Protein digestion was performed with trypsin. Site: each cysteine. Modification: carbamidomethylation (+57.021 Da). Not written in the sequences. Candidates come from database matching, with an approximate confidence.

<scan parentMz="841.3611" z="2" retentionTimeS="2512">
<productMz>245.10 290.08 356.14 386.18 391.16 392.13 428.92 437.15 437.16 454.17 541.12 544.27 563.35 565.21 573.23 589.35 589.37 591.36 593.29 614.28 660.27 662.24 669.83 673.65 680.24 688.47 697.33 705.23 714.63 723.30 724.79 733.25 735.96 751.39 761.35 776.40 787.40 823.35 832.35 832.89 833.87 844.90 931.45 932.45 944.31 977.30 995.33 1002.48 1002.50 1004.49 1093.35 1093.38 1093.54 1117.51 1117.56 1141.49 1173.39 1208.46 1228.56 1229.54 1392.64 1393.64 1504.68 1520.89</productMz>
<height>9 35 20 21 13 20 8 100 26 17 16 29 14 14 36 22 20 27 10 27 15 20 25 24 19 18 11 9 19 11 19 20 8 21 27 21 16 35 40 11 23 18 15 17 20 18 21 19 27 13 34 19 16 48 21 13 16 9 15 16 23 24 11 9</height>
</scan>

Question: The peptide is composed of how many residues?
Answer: 13 residues in total.

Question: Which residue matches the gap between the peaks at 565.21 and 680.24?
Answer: Between the peaks lies a gap of 115.03, matching aspartate (D), for which the residue mass is 115.03.

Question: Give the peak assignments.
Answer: 290.08 is b2; 391.16 is internal-FQD; 437.15 is b3; 565.21 is b4; 589.35 is y5; 614.28 is y10-H2O²⁺; 680.24 is b5; 733.25 is b6-H2O; 761.35 is y12²⁺; 832.35 is precursor-H2O²⁺; 931.45 is y7; 932.45 is y7+i; 1002.50 is y8; 1093.38 is b8; 1117.51 is y9; 1228.56 is y10-NH3; 1392.64 is y11; 1393.64 is y11+i; 1504.68 is y12-NH3

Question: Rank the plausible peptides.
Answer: CEFQDAY(ph)VLLSEK (99%)